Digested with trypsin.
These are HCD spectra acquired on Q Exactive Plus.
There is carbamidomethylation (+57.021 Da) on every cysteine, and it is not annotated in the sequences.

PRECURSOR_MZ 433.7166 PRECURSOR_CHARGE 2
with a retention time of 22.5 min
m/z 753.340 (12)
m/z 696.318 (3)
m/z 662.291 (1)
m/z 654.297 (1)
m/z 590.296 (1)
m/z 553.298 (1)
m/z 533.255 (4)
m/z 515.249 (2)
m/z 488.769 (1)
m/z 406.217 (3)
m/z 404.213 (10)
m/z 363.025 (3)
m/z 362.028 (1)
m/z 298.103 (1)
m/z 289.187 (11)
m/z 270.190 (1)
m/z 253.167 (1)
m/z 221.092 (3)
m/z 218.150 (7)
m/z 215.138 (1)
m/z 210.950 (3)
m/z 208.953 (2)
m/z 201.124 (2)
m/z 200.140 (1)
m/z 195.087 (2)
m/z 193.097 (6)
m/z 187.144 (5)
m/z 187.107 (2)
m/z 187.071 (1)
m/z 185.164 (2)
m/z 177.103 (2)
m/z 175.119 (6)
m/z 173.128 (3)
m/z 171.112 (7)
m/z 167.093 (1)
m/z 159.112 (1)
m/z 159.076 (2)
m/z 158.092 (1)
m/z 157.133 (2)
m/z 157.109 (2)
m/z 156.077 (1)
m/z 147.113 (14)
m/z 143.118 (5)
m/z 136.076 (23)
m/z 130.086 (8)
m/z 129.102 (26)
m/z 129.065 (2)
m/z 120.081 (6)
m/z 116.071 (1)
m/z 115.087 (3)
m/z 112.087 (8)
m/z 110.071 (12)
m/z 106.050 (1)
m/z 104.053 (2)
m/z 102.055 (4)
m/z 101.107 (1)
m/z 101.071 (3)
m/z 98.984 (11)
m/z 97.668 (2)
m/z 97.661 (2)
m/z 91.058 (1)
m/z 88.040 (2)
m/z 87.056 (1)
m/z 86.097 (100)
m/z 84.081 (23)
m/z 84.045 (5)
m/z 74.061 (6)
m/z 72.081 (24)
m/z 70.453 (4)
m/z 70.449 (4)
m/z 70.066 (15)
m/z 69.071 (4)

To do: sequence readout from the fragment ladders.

The neutral mass of the precursor (m/z 433.7166, 2+) is 865.419 Da.

The y series is read from the C-terminus and starts from water plus a proton (19.018):
y1 147.113: +128.095 = K
y2 218.150: +71.037 = A
y3 289.187: +71.037 = A
y4 404.213: +115.026 = maybe D
y5 533.255: +129.042 = E
y6 696.318: +163.063 = Y
y7 753.340: +57.022 = G
Between the last y ion and the whole peptide (MH+): 113.09 = L/I

The steps fix LGYE[115.026 Da]AAK, where a mass stands for residues that they leave open. I and L are not distinguished.

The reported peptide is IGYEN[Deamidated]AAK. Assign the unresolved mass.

115.026 = N[Deamidated] (calculated 115.027)
The peptide's calculated mass is 865.418 Da.

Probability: 0.99
Matched peaks: imm(E-H2O) 84.045, imm(K-NH3) 84.081, imm(L/I) 86.097, imm(K) 101.107, imm(E) 102.055, y1-H2O 129.102, y1-NH3 130.086, imm(Y) 136.076, a2 143.118, y1 147.113, N[Deamidated]A-CO internal 159.076, b2 171.112, N[Deamidated]A internal 187.071, GY-CO internal 193.097, y2-H2O 200.140, y2-NH3 201.124, y2 218.150, GY internal 221.092, y3 289.187, y4 404.213, y5-H2O 515.249, y5 533.255, y6 696.318, y7 753.340